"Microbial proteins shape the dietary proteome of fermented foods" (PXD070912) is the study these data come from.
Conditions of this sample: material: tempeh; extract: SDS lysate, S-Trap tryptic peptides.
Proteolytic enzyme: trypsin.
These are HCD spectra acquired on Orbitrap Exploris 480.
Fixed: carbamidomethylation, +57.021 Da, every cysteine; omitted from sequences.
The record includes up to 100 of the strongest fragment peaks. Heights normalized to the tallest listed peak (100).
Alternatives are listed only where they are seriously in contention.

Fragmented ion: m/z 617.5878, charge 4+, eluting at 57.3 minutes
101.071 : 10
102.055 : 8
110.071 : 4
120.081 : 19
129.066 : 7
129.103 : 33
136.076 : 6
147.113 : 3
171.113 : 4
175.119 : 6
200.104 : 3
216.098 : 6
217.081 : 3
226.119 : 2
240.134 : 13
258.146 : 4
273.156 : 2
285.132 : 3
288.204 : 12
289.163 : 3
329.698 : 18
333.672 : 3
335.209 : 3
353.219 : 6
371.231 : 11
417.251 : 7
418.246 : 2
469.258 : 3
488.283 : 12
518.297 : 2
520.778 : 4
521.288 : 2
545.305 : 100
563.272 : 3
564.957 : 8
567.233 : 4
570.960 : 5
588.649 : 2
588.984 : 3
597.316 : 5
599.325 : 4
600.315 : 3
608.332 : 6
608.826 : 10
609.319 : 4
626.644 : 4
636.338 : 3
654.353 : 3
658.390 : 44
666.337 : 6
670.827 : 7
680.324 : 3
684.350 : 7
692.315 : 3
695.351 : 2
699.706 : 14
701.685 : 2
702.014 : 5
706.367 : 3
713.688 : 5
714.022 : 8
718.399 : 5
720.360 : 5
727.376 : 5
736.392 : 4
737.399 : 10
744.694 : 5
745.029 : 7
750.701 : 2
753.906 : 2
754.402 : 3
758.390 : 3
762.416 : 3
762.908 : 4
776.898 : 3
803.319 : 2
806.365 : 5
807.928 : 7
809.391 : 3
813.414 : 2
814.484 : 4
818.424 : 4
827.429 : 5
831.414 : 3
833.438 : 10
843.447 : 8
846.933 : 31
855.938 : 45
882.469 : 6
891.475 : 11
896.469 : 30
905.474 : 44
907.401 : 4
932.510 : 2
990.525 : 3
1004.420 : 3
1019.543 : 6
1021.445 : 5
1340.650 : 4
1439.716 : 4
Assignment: EKLPADKAVTREDAEGVIGAELR
Confidence in the match: 99%
Alternative assignments: none
Mods: none
Elemental formula: C105H179N31O37
Calculated monoisotopic mass: 2466.3078 Da
Matched intensity: 61%
Backbone bonds with an ion: 15 of 22
Residues the ladder does not order: E1-K2, P4-D6, T10-A14
Interpreted peaks: 101.071 -> int(GA-CO), 102.055 -> a1, 129.066 -> int(GA), 171.113 -> int(AV), 175.119 -> y1, 240.134 -> b2-H2O, 258.146 -> b2, 273.156 -> y5^2+, 288.204 -> y2, 329.698 -> y6^2+, 353.219 -> b3-H2O, 371.231 -> b3, 417.251 -> y3, 488.283 -> y4, 518.297 -> b10-H2O^2+, 545.305 -> y5, 570.960 -> b16^3+, 636.338 -> b6-H2O, 654.353 -> b6, 658.390 -> y6, 699.706 -> y20^3+, 737.399 -> y21^3+, 753.906 -> b14-H2O^2+, 754.402 -> b14-H2O^2+ iso1, 758.390 -> y14^2+, 762.908 -> b14^2+, 807.928 -> y15^2+, 814.484 -> y8, 818.424 -> b15-H2O^2+, 827.429 -> b15^2+, 843.447 -> y16^2+, 846.933 -> b16-H2O^2+, 855.938 -> b16^2+, 896.469 -> b17-H2O^2+, 905.474 -> b17^2+, 990.525 -> b19^2+
Probable co-eluting peptide: HFLAQSFNTNEDTAEK, 3+, precursor 617.96. Ions: 147.113 -> y1, 469.258 -> b4, 563.272 -> y5, 597.316 -> b5, 684.350 -> b6, 692.315 -> y6, 831.414 -> b7, 907.401 -> y8, 1021.445 -> y9